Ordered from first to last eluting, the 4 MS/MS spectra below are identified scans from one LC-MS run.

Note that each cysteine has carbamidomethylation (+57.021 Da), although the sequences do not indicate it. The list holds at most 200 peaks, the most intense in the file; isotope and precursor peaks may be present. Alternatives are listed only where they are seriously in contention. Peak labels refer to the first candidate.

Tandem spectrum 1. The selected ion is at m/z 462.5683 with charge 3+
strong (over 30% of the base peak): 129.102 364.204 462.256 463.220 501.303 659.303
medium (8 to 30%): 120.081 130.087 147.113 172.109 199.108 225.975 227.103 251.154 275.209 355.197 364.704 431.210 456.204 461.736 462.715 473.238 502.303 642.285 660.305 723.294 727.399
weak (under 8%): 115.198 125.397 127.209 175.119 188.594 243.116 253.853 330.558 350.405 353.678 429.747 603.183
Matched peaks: 129.102 (y(1)-H2O), 130.087 (y(1)-NH3), 147.113 (y(1)), 227.103 (b(2)-NH3), 251.154 (y(4) 2+), 275.209 (y(2)), 355.197 (y(6)-H2O 2+), 364.204 (y(6) 2+), 364.704 (y(6) 2+ isotope), 456.204 (b(4)-NH3), 473.238 (b(4)), 501.303 (y(4)), 502.303 (y(4) isotope), 659.303 (b(6)), 660.305 (b(6) isotope), 727.399 (y(6))
Interpretation: KDTQADPEPEKK (90%)

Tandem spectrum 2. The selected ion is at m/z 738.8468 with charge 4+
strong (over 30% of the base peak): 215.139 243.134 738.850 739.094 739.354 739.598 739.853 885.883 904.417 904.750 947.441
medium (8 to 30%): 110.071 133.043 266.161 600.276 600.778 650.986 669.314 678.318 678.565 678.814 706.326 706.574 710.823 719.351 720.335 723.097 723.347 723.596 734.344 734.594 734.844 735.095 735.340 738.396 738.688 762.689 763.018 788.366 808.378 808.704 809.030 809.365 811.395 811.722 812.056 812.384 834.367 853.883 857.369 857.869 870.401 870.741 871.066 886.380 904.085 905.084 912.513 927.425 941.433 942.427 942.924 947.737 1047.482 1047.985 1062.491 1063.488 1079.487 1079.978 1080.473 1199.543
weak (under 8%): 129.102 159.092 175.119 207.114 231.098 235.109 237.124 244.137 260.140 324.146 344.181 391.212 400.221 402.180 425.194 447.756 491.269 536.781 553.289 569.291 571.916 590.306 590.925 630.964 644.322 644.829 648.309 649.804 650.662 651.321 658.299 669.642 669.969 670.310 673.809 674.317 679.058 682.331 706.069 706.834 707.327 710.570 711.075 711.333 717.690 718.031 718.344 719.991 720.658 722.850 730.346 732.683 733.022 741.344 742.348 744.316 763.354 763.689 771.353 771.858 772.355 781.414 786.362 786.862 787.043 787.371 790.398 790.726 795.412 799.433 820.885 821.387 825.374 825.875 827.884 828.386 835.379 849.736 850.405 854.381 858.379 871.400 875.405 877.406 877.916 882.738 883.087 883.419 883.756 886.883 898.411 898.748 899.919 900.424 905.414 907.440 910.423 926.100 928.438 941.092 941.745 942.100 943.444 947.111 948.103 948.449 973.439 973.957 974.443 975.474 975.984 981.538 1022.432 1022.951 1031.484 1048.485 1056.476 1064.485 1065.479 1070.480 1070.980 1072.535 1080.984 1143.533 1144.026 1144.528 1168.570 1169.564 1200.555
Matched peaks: 110.071 (Imm-H), 159.092 (Imm-W), 175.119 (y(1)), 215.139 (a(2)), 231.098 (ET internal), 243.134 (b(2)), 244.137 (b(2) isotope), 266.161 (HK internal), 324.146 (WH internal), 344.181 (b(3)), 425.194 (TWH internal), 553.289 (TWHK internal), 590.306 (y(4)), 600.276 (y(9) 2+), 600.778 (y(9) 2+ isotope), 630.964 (b(16) 3+), 649.804 (y(10) 2+), 669.314 (b(17) 3+), 678.318 (y(22) 4+), 678.565 (y(22) 4+ isotope), 678.814 (y(22) 4+ 2nd isotope), 706.326 (b(12) 2+), 706.834 (b(12) 2+ isotope), 710.570 (y(23) 4+), 710.823 (y(23) 4+ isotope), 711.075 (y(23) 4+ 2nd isotope), 719.351 (y(5)), 719.991 (y(18) 3+), 722.850 (precursor-CH4SO 4+), 723.097 (precursor-CH4SO 4+ isotope), 723.347 (precursor-CH4SO 4+ 2nd isotope), 723.596 (precursor-CH4SO 4+ 3rd isotope), 734.344 (precursor-H2O 4+), 734.594 (precursor-NH3 4+), 734.844 (precursor-NH3 4+ isotope), 735.095 (precursor-NH3 4+ 2nd isotope), 735.340 (precursor-NH3 4+ 3rd isotope), 738.850 (precursor 4+), 739.094 (precursor 4+ isotope), 762.689 (y(19) 3+), 763.018 (y(19) 3+ isotope), 763.354 (y(19) 3+ 2nd isotope), 763.689 (y(19) 3+ 3rd isotope), 771.353 (y(12) 2+), 771.858 (y(12) 2+ isotope), 772.355 (y(12) 2+ 2nd isotope), 788.366 (b(20) 3+), 795.412 (b(6)), 808.378 (y(20) 3+), 820.885 (y(13) 2+), 821.387 (y(13) 2+ isotope), 827.884 (b(14) 2+), 828.386 (b(14) 2+ isotope), 834.367 (y(6)), 870.401 (y(21) 3+), 870.741 (y(21) 3+ isotope), 877.406 (b(15) 2+), 899.919 (y(15) 2+), 900.424 (y(15) 2+ isotope), 904.085 (y(22) 3+), 904.417 (y(22) 3+ isotope), 904.750 (y(22) 3+ 2nd isotope), 905.084 (y(22) 3+ 3rd isotope), 947.111 (y(23) 3+), 947.441 (y(7)), 948.449 (y(7) isotope), 973.439 (y(16) 2+), 1022.432 (y(17)-NH3 2+), 1047.482 (y(18)-CH4SO 2+), 1047.985 (y(18)-CH4SO 2+ isotope), 1048.485 (y(18)-CH4SO 2+ 2nd isotope), 1062.491 (y(8)), 1063.488 (y(8) isotope), 1064.485 (y(8) 2nd isotope), 1065.479 (y(8) 3rd isotope), 1070.480 (y(18)-H2O 2+), 1070.980 (y(18)-H2O 2+ isotope), 1079.487 (y(18) 2+), 1143.533 (y(19) 2+), 1144.026 (y(19) 2+ isotope), 1144.528 (y(19) 2+ 2nd isotope), 1199.543 (y(9)), 1200.555 (y(9) isotope)
Interpretation: IETWHKPDM(ox)GTVENVHDLDEQTWR (99%)

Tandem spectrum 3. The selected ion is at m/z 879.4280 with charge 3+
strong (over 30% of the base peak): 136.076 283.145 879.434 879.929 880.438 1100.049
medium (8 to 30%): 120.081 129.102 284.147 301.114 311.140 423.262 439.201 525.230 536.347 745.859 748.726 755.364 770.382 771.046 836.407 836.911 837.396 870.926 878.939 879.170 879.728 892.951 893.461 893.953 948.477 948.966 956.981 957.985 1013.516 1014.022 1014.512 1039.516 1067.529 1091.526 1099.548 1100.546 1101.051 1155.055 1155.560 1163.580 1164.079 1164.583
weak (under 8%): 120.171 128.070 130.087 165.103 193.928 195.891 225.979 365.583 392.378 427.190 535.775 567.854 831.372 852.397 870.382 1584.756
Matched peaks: 120.081 (Imm-F), 129.102 (y(1)-H2O), 130.087 (y(1)-NH3), 136.076 (Imm-Y), 283.145 (a(2)), 284.147 (a(2) isotope), 301.114 (QGD internal), 311.140 (b(2)), 423.262 (y(3)), 439.201 (b(3)), 536.347 (y(4)), 836.407 (y(15) 2+), 836.911 (y(15) 2+ isotope), 852.397 (b(7)), 879.434 (precursor 3+), 892.951 (y(16) 2+), 948.477 (y(17)-NH3 2+), 956.981 (y(17) 2+), 1013.516 (y(18) 2+), 1014.022 (y(18) 2+ isotope), 1099.548 (y(20) 2+), 1100.049 (y(20) 2+ isotope), 1100.546 (y(20) 2+ 2nd isotope), 1101.051 (y(20) 2+ 3rd isotope), 1155.055 (y(21)-NH3 2+), 1155.560 (y(21)-NH3 2+ isotope), 1163.580 (y(21) 2+), 1164.079 (y(21) 2+ isotope), 1164.583 (y(21) 2+ 2nd isotope)
Interpretation: YFQGDLQLYSM(ox)EGHGTSAVIYLK (90%)

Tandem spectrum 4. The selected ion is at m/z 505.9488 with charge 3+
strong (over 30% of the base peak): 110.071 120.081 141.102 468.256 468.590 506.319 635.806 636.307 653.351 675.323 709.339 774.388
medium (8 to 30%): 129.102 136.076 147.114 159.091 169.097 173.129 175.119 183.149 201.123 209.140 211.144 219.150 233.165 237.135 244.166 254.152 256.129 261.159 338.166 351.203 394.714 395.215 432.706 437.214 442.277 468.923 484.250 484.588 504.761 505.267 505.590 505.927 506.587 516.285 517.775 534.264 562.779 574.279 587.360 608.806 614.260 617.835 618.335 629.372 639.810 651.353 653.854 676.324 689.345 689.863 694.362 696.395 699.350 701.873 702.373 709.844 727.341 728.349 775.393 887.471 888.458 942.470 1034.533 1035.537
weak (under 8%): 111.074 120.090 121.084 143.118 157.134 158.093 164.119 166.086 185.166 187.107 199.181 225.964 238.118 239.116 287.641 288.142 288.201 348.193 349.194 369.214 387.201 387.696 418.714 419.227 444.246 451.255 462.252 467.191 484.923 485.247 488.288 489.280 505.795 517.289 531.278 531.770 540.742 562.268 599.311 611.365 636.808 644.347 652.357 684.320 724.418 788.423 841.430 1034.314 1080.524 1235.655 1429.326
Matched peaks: 110.071 (Imm-H), 111.074 (Imm-H isotope), 120.081 (Imm-F), 121.084 (Imm-F isotope), 158.093 (y(1)-NH3), 175.119 (y(1)), 183.149 (a(2)), 211.144 (b(2)), 238.118 (PAS-H2O internal), 256.129 (PAS internal), 287.641 (y(4) 2+), 338.166 (y(5) 2+), 348.193 (SIF internal), 351.203 (b(4)-H2O), 369.214 (b(4)), 387.696 (y(6) 2+), 419.227 (ASIF internal), 437.214 (y(3)), 444.246 (y(7) 2+), 468.256 (y(12) 3+), 468.590 (y(12) 3+ isotope), 468.923 (y(12) 3+ 2nd isotope), 516.285 (PASIF internal), 517.289 (PASIF internal isotope), 517.775 (y(8) 2+), 574.279 (y(4)), 611.365 (b(6)-H2O), 617.835 (y(10) 2+), 618.335 (y(10) 2+ isotope), 629.372 (b(6)), 644.347 (y(11)-H2O 2+), 653.351 (y(11) 2+), 653.854 (y(11) 2+ isotope), 675.323 (y(5)), 676.324 (y(5) isotope), 701.873 (y(12) 2+), 702.373 (y(12) 2+ isotope), 774.388 (y(6)), 775.393 (y(6) isotope), 887.471 (y(7)), 1034.533 (y(8)), 1035.537 (y(8) isotope)
Interpretation: LPASIFIVTHFDR (99%)

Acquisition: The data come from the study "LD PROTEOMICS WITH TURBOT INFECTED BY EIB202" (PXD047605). The sample was taken from Scophthalmus maximus. Protein digestion was performed with trypsin. Mass spectrometer: Q Exactive HF. Fragmentation method: HCD.